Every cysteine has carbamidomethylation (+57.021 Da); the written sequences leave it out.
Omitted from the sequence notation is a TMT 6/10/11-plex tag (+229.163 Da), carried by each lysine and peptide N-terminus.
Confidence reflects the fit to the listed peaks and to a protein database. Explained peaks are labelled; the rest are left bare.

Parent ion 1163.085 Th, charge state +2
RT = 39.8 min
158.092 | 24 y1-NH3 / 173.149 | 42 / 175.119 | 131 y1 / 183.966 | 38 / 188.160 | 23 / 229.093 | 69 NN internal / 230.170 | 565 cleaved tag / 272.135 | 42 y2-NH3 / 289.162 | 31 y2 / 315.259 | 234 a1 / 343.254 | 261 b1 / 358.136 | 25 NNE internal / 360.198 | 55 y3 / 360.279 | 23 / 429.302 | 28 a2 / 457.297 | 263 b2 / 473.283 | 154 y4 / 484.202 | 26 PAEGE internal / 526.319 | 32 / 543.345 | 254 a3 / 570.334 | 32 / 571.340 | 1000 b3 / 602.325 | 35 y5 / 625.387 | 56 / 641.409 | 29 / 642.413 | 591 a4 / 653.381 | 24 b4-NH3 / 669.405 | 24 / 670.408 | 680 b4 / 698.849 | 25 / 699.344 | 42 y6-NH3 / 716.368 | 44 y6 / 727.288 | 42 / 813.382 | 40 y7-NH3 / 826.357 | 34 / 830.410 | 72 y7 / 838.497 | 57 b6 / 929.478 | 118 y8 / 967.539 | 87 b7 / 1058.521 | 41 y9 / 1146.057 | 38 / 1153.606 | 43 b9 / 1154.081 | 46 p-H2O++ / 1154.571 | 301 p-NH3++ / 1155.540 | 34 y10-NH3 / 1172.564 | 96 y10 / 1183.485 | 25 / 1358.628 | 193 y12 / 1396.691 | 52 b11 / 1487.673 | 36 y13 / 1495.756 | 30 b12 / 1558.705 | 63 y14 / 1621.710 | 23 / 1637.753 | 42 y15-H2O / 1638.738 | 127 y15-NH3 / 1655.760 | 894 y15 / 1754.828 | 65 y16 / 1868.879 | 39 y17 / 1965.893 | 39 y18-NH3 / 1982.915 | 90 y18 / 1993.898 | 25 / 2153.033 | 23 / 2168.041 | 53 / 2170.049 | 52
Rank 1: INNVPAEGENEVNNELANR [very high]
Chemical formula: C93[13C]4H158N29[15N]O36
Calculated monoisotopic mass: 2324.1560 Da
Explained intensity: 92%
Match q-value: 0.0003
Protein's organism: Rattus norvegicus
Precursor neutral mass: 2324.155 Da
Stretches of unproven order: G8-E9

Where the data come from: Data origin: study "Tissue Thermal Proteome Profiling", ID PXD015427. The sample originates from Rattus norvegicus. The enzyme used for digestion was trypsin. Instrument: Q Exactive (fragmentation by HCD).